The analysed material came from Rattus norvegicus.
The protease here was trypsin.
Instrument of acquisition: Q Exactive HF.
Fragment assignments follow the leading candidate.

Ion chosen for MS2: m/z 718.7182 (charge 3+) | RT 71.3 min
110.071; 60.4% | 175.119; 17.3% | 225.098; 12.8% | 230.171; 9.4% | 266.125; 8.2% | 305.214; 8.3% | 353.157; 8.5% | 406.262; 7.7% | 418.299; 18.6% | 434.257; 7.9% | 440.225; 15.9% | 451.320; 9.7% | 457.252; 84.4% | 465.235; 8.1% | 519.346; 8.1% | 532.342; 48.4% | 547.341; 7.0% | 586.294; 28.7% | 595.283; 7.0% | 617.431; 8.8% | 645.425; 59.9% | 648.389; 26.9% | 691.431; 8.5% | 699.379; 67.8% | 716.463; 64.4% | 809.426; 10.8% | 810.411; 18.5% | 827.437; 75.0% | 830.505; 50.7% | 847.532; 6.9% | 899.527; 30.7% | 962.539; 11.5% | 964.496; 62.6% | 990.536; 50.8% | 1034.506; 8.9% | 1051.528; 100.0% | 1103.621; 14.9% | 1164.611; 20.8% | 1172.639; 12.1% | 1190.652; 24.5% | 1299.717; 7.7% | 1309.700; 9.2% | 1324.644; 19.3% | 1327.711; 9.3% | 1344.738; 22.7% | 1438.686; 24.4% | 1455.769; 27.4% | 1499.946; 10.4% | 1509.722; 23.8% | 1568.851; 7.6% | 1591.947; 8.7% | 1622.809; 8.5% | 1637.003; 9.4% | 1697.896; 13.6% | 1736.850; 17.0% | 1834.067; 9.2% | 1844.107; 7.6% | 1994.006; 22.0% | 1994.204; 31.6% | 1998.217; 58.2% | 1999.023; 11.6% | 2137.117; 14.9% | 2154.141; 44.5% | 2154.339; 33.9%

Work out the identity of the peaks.
175.119 y1 +R, 457.252 y4 +PAN, 586.294 y5 +E, 699.379 y6 +I, 827.437 y7 +Q, 964.496 y8 +H, 1051.528 y9 +S, 1164.611 y10 +I, 1324.644 y11 +C[Carbamidomethyl], 1438.686 y12 +N, 1509.722 y13 +A, 1622.809 y14 +L, 1736.850 y15 +N, 418.299 b1 +[TMTpro]-I, 532.342 b2 +N, 645.425 b3 +L, 716.463 b4 +A, 830.505 b5 +N, 990.536 b6 +C[Carbamidomethyl], 1103.621 b7 +I, 1190.652 b8 +S, 1327.711 b9 +H, 1455.769 b10 +Q, 1568.851 b11 +I, 1697.896 b12 +E, 440.225 y4-NH3, 809.426 y7-H2O, 810.411 y7-NH3, 1034.506 y9-NH3, 1172.639 b8-H2O, 1309.700 b9-H2O, 617.431 a3, 962.539 a6, 1299.717 a9, 2154.141 p, 225.098 int SH, 266.125 int HQ, 353.157 int SHQ, 110.071 immonium H, 305.214 cleaved tag

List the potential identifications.
[TMTpro]-INLANC[Carbamidomethyl]ISHQIEPANR
Conf.: 0.99

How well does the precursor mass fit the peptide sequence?
Calculation gives m/z 718.7185, hence an error of -0.4 ppm.